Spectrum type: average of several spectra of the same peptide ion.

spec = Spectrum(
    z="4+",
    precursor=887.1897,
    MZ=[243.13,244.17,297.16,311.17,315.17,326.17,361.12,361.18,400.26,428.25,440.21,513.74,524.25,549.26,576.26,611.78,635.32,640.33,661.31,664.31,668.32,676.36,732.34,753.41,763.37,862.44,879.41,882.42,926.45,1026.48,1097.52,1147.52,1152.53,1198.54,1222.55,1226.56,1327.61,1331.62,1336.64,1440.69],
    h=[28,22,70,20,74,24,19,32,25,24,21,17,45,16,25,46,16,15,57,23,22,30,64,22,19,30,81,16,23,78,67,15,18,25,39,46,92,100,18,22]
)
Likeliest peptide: VTNLTELLPGITHEQVC[+57.0215]EAITEAFFAHYGER - highly likely, 90%
Mods: carbamidomethylation on C17; Bonds covered: 14 of 30
Peak annotations: {"y3": 361.18, "y4": 524.25, "y5": 661.31, "y6": 732.34, "y7": 879.41, "y7++": 440.21, "y8": 1026.48, "y8++": 513.74, "y9": 1097.52, "y9++": 549.26, "y10": 1226.56, "y11": 1327.61, "y11++": 664.31, "y12": 1440.69, "y19++": 1147.52, "y23++": 1331.62, "b3": 315.17, "b4": 428.25, "b3-H2O": 297.16, "b6-H2O": 640.33, "b7-H2O": 753.41, "a4": 400.26, "int. EL": 243.13, "int. C[+57.0215]EA": 361.12, "int. PGITHE": 635.32}

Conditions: Species sampled: Escherichia coli. Peptide fragmentation: HCD.